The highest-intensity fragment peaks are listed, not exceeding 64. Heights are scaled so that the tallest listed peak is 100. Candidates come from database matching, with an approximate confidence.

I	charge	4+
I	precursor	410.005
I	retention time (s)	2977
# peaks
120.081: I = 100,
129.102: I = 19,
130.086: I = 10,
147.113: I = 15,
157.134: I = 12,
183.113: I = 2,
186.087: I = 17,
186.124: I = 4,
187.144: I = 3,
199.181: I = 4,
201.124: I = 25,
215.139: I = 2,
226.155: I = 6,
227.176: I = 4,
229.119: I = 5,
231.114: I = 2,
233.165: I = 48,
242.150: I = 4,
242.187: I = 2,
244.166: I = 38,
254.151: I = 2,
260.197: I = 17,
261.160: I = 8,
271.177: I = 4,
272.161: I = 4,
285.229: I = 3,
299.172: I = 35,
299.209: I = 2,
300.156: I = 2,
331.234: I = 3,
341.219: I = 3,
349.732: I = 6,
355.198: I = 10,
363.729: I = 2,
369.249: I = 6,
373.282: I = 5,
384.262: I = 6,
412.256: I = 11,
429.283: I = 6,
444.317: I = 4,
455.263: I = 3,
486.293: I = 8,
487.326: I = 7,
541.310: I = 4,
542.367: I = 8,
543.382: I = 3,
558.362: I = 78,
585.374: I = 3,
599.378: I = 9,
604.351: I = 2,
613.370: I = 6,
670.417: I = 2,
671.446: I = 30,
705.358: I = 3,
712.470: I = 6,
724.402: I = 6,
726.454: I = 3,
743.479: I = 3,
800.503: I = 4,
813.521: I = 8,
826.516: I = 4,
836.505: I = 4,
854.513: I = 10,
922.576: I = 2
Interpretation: KKNEILQLAILEPK, probability 0.99
PTMs: none
Formula: C75H133N19O21
Calculated mass: 1635.9923 Da
Cleavages seen: 10 of 13
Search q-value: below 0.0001
Observed mass: 1635.991 Da
Stretches of unproven order: E4-I5, L11-E12
Assigned peaks: 244.17 is y(2) | 129.10 is b(2)^2 | 147.11 is y(1) | 854.51 is b(7) | 355.20 is y(3)-H2O | 130.09 is y(1)-NH3 | 599.38 is y(5) | 486.29 is y(4) | 226.16 is y(2)-H2O | 613.37 is b(5) | 186.12 is b(3)^2 | 836.51 is b(7)-H2O | 826.52 is a(7) | 585.37 is a(5) | 726.45 is b(6) | 363.73 is b(6)^2 | 670.42 is y(6)
Likely co-fragmented peptide: DLAITGIIGKPK, 3+, precursor 409.26. Ions: 229.12 is b(2) | 300.16 is b(3) | 429.28 is y(4) | 542.37 is y(5) | 712.47 is y(7) | 813.52 is y(8)

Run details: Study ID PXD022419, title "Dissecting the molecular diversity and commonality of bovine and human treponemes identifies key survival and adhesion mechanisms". The sample: organism: Treponema phagedenis; material: cell pellet. Digestion enzyme: trypsin. The instrument in this experiment was Q Exactive.